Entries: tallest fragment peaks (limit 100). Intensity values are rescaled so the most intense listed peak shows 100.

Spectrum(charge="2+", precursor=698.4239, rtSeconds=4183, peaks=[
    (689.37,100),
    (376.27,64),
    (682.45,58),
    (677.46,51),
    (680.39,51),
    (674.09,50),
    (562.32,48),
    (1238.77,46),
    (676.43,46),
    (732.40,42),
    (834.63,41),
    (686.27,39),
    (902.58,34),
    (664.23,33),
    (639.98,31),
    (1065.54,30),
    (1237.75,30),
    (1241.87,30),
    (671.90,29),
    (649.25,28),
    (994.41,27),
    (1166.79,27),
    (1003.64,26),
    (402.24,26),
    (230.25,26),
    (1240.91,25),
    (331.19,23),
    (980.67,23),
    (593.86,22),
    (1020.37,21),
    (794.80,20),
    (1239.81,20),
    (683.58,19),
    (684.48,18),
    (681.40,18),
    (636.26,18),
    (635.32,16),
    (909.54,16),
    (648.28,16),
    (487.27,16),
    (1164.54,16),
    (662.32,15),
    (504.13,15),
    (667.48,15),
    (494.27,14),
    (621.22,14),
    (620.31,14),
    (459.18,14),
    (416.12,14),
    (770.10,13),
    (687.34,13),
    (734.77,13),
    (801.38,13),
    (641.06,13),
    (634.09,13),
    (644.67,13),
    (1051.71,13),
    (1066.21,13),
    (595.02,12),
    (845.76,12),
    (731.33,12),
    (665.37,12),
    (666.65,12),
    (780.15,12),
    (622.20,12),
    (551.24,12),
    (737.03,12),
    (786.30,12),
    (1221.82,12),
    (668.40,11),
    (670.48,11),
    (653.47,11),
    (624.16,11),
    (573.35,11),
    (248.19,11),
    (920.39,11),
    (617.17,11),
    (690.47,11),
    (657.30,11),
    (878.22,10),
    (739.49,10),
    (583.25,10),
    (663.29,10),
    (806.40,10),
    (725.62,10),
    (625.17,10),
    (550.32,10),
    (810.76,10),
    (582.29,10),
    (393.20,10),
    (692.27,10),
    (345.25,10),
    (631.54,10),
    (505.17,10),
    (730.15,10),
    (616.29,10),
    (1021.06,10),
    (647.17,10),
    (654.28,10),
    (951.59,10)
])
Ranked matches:
1. (tmt)-TYGIK(ac)WK(tmt)	0.99
Formula: C62[13C]8H108N12[15N]2O15
Theoretical neutral mass: 1394.8328 Da
Precursor error: +0.3 ppm
Bond coverage: 6 of 6
Species: Homo sapiens
Neutral mass: 1394.833 Da
Explained peaks: 689.37 (p-H2O++) | 376.27 (y1) | 562.32 (y2) | 732.40 (y3) | 902.58 (y5) | 664.23 (b4) | 1065.54 (y6) | 331.19 (b1) | 494.27 (b2) | 665.37 (b4 iso1) | 551.24 (b3)

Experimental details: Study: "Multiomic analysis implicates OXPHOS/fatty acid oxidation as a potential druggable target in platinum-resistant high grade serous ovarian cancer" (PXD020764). The specimen is from Homo sapiens. Sample conditions: material: cells; health: high grade serous ovarian cancer; extract: acetyl-lysine peptide enrichment (acetylome); multiplexed conditions: cell line pairs (platinum-sensitive and resistant), carboplatin 8 h, 24 h or vehicle, plus bridge channel. The protease used was trypsin. Spectra from Orbitrap Fusion, fragmentation method CID. The fragment scans are low resolution (about ±0.5 m/z).